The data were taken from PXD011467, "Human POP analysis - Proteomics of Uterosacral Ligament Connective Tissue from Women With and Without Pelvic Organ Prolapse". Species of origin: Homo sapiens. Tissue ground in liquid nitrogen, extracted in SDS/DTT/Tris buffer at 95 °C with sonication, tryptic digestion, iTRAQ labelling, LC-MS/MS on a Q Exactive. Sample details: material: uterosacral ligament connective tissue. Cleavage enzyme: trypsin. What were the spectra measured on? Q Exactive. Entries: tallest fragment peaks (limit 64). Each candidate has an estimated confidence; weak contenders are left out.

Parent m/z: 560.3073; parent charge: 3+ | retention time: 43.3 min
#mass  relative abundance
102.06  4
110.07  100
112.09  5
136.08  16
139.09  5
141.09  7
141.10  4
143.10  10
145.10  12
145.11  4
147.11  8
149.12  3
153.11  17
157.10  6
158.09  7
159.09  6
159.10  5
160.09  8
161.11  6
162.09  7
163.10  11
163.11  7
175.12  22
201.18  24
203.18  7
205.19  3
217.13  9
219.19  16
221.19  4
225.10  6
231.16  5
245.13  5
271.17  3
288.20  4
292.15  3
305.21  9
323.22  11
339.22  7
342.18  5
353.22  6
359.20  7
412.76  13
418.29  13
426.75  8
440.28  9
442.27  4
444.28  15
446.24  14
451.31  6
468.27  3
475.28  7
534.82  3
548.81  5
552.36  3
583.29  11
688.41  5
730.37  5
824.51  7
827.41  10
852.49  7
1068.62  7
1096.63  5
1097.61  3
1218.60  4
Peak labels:
110.07 immonium H
112.09 immonium R-NH3
158.09 y1-NH3
175.12 y1
225.10 internal HS
231.16 b1++
245.13 y2-NH3
271.17 b2-NH3++
292.15 y5++
342.18 y3-NH3
353.22 b3++
359.20 y3
426.75 b4++
446.24 y4
475.28 b5++
548.81 b6++
583.29 y5
688.41 b3-NH3
730.37 y6
824.51 a4
827.41 y7
852.49 b4
1068.62 a6
1096.63 b6
1218.60 y10
Proposed sequence: [iTRAQ8plex]-RPFFPFHSPSR - 0.99
Mods: an iTRAQ 8-plex tag on the N-terminus | Molecular formula: C73[13C]7H115N22[15N]O17 | Mass error: -2.7 ppm | Bonds covered: 8 of 10 | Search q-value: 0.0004 | Source protein: Alpha-crystallin B chain (CRYAB, P02511) | Neutral mass: 1677.900 Da | Order taken from the database: P2-F3, P9-S10